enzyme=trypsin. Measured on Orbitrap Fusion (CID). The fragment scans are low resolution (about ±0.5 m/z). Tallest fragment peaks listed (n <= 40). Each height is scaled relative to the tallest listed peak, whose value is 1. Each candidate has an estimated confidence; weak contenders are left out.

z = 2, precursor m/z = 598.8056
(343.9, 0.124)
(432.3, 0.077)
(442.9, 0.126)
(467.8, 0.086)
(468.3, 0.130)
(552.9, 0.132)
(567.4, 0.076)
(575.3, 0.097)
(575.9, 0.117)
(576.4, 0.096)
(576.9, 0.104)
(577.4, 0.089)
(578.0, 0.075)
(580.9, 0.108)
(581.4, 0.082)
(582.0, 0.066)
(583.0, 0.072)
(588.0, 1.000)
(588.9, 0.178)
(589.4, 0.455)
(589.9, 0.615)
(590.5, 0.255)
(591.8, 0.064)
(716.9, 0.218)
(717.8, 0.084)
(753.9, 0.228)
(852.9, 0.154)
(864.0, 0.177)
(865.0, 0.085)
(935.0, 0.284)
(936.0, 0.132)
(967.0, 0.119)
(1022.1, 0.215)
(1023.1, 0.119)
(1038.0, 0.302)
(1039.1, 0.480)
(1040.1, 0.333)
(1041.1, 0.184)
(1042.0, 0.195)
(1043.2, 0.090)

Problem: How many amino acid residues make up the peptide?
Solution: Peptide length = 8 residues.

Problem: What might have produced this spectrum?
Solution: (tmt)-NVC(cam)NFASR [almost certain, 99%]

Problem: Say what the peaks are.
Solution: 343.9: b1+, 442.9: b2+, 575.9: y5-H2O+, 589.9: precursor-H2O++, 716.9: b4+, 717.8: b4+ 13C, 753.9: y6+, 852.9: y7+, 864.0: b5+, 865.0: b5+ 13C, 935.0: b6+, 936.0: b6+ 13C, 1022.1: b7+, 1023.1: b7+ 13C

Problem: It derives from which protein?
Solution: Collagen alpha-1(IV) chain (COL4A1, P02462), residues 1509 to 1516; number of other genes with the same peptide: 1.